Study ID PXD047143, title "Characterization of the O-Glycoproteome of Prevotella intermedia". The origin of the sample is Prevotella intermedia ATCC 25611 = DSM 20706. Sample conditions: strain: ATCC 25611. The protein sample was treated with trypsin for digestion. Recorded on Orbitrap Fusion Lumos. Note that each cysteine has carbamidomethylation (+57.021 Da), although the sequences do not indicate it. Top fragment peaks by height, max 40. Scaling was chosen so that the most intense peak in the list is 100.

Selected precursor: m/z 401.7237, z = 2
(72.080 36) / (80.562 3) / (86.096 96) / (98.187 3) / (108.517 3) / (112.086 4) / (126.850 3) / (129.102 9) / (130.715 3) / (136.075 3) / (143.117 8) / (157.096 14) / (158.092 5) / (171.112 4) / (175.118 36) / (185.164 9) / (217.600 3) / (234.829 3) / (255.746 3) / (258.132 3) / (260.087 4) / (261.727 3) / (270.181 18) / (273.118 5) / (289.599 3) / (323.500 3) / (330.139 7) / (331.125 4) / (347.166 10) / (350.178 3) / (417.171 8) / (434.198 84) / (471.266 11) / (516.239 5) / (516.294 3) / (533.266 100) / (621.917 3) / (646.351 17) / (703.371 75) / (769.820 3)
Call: VGIVSGDR (prob. 99%)
Intensity explained: 89%; Cleavages seen: 6 of 7; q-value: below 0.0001; Residues whose order the peaks leave open: G6-D7
Assigned peaks:
V immonium 72.080
L/I immonium 86.096
R-NH3 immonium 112.086
a2 129.102
int. GI-CO 143.117
b2 157.096
y1-NH3 158.092
int. GI 171.112
y1 175.118
y4 2+ 217.600
y5-H2O 2+ 258.132
int. SGD 260.087
b3 270.181
y2-NH3 273.118
y3-NH3 330.139
y3 347.166
y4-NH3 417.171
y4 434.198
y5-NH3 516.239
y5 533.266
y6 646.351
y7 703.371